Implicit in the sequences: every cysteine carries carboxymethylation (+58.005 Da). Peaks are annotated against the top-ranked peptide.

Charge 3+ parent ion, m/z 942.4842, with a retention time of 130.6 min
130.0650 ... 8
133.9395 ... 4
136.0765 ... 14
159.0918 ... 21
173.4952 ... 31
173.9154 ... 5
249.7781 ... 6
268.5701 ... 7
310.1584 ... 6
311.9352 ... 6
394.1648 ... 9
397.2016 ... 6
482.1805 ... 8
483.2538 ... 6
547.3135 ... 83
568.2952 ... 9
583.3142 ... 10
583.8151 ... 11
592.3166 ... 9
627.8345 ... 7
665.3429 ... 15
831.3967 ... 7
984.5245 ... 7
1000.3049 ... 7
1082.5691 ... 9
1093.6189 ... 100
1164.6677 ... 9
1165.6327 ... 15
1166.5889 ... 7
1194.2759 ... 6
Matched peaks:
y10+: 1093.6189
y10++: 547.3135
y11+ +A: 1164.6677
b3+ +K[+226.0776]NV: 568.2952
b8+: 1082.5691
b9++ +T: 592.3166
b12++ +YEW: 831.3967
b7-H2O++: 483.2538
b9-H2O+: 1165.6327
b9-NH3+: 1166.5889
b9-H2O++: 583.3142
b10-NH3++: 665.3429
internal TYE: 394.1648
imm. Y: 136.0765
imm. W: 159.0918
b9-H2O++ isotope: 583.8151
Hits:
1) K[+226.0776]NVSINTVTYEWAPPVQNQALAR: 40%
Measured neutral mass: 2824.431 Da

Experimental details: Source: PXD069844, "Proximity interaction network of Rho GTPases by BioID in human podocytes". The biological source of the sample is Homo sapiens. The protease here was trypsin. Spectra from Orbitrap Fusion.